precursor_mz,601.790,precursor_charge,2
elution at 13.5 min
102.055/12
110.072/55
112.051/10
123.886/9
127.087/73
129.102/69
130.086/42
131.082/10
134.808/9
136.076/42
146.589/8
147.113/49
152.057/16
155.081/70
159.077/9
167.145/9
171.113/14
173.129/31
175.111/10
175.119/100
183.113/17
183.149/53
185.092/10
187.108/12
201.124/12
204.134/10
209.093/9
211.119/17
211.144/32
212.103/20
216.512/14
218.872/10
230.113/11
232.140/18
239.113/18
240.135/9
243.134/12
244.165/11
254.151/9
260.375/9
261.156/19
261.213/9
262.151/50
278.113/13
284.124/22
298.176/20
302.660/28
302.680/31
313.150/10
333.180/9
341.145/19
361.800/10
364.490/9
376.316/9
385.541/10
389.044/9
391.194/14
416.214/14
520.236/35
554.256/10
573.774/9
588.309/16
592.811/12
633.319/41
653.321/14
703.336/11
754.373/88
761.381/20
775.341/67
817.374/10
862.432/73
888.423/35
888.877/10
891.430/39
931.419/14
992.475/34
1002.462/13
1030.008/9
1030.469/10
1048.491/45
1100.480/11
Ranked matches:
  GPGETQIETDR (almost certain)
Formula: C48H79N15O21 | Monoisotopic mass: 1201.5575 Da | Explained intensity: 29% | Neutral mass: 1201.565 Da
Ions assigned: 175.12 is y1, 391.19 is y3, 520.24 is y4, 633.32 is y5, 761.38 is y6, 862.43 is y7, 1048.49 is y9, 155.08 is b2, 212.10 is b3, 341.15 is b4, 127.09 is a2, 313.15 is a4, 284.12 is internal PGE, 102.06 is imm. E

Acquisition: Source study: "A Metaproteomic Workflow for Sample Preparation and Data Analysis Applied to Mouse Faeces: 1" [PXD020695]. Proteins were digested with trypsin. Fragmentation by HCD; spectra measured on Q Exactive HF.